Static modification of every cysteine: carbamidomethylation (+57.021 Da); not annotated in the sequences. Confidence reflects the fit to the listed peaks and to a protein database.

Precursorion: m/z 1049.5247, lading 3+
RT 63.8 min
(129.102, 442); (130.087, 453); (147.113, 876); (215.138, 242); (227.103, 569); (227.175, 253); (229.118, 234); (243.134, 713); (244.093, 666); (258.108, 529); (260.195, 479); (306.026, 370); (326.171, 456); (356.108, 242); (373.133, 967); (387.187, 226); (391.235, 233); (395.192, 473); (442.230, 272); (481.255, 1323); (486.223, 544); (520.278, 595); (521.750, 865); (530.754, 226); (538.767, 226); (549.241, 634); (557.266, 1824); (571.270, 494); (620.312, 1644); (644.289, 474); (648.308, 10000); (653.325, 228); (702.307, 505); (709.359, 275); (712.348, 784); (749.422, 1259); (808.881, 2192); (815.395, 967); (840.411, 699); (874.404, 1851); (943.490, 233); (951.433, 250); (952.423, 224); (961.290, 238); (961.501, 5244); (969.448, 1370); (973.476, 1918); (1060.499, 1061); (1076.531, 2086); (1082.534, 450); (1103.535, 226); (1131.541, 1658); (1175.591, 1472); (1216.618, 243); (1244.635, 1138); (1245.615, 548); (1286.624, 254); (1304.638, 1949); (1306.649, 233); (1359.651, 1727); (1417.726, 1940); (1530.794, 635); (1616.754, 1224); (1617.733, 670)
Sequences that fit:
* RDNYVPEVSALDQEIIEVDPDTKEMLK - 0.99
Mods: none; Precursor mass error: +1.1 ppm; Matched intensity: 85%; Bond coverage: 19 of 26; Taxon: Homo sapiens
Assigned peaks:
  129.10 y1-H2O
  130.09 y1-NH3
  147.11 y1
  215.14 int. EI-CO
  227.10 int. PE
  227.18 int. II
  229.12 int. EV
  243.13 int. EI
  244.09 int. DQ
  258.11 int. QE
  260.20 y2
  326.17 int. VPE
  373.13 int. DQE
  387.19 int. EVSA
  391.24 y3
  442.23 int. PDTK
  481.26 y8^2+
  520.28 y4
  521.75 b9-H2O^2+
  530.75 b9^2+
  538.77 y9^2+
  549.24 b4
  557.27 b10-H2O^2+
  571.27 int. PDTKE
  620.31 a5
  648.31 b5
  702.31 int. PDTKEM
  709.36 y12^2+
  749.42 y6
  808.88 b14^2+
  874.40 b7
  943.49 y8-H2O
  961.50 y8
  973.48 b8
  1060.50 b9
  1076.53 y9
  1131.54 b10
  1175.59 y10
  1244.64 b11
  1286.62 y11-H2O
  1304.64 y11
  1359.65 b12
  1417.73 y12
  1530.79 y13
  1616.75 b14

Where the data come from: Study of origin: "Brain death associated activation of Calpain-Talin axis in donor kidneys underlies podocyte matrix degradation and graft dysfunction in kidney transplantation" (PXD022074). Sampled organism(s): Homo sapiens. Conditions of this sample: run type: fraction series; material: kidney cortex biopsy, pooled; fraction: gel slice 21. The peptides come from proteins digested with trypsin. The experiment used Q Exactive HF as its mass spectrometer.